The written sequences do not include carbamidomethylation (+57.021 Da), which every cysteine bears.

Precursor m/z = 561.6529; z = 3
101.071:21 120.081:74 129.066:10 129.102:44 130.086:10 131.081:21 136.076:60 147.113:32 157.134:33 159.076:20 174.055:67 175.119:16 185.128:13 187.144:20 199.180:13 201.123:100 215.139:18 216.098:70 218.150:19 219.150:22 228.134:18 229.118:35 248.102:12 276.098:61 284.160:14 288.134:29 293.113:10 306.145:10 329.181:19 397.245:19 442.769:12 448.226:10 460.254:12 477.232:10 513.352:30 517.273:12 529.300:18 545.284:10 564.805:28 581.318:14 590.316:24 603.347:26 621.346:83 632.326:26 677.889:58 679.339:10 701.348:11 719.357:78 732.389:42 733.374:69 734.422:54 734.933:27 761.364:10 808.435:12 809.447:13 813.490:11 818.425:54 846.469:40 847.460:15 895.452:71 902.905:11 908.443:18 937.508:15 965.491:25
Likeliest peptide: TNLLLEDAGKDPIKR
ID confidence: high, 99%
Modified residues: none
Molecular formula: C73H127N21O24
Precursor error: +0.3 ppm
Explained intensity: 17%
Bond coverage: 8 of 14
Order not shown by the fragments: T1-N2, E6-D7, G9-D11, P12-K14
Explained peaks: y1 (175.119), b2 (216.098), b3 (329.181), y8++ (442.769), y4 (513.352), y10++ (564.805), y11++ (621.346), y12++ (677.889), y7 (813.490)
Likely co-fragmented peptide: ASFVELQDSK, 2+, precursor 562.28. Ions: y1 (147.113), b2 (159.076), b3 (306.145), y4 (477.232), y5 (590.316), y6 (719.357), y7 (818.425), y8 (965.491)

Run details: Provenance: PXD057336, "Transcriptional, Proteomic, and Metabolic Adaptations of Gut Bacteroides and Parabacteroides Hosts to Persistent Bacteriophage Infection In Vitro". The protease used was trypsin. Acquired on Orbitrap Exploris 480 with HCD.